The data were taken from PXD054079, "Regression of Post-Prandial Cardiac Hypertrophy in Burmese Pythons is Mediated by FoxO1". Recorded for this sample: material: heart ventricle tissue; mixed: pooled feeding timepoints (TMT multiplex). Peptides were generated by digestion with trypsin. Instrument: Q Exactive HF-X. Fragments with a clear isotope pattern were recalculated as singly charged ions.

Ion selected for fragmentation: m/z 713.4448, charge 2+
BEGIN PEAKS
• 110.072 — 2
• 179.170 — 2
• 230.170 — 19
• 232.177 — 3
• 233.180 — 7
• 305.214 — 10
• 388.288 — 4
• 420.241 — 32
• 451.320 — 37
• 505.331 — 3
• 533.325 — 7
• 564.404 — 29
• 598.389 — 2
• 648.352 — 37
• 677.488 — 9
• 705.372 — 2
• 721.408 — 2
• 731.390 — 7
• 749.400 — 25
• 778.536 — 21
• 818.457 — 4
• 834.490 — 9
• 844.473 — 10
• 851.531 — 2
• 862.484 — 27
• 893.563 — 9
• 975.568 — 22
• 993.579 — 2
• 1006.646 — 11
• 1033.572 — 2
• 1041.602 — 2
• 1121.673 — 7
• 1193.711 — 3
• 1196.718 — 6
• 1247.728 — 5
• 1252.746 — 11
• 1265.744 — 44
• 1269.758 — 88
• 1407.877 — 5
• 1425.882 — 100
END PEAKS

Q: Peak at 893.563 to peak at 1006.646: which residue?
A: The two peaks differ by 113.083; this matches leucine or isoleucine (L/I), residue mass 113.084.

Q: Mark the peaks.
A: 305.214 -> whole tag; 420.241 -> b1; 451.320 -> y1; 505.331 -> a2; 533.325 -> b2; 564.404 -> y2; 648.352 -> b3; 677.488 -> y3; 721.408 -> a4; 731.390 -> b4-H2O; 749.400 -> b4; 778.536 -> y4; 834.490 -> a5; 844.473 -> b5-H2O; 862.484 -> b5; 893.563 -> y5; 975.568 -> b6; 1006.646 -> y6; 1425.882 -> precursor

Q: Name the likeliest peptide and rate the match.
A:
1. [TMTpro]-DIDTILK[TMTpro]	99%

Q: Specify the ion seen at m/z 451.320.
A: At m/z 451.320: y1, corresponding to the last residue (K), charge 1+.

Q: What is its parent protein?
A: Laminin subunit gamma-1 (LAMC1, A0A9F2N4C2), residues 1564 to 1570.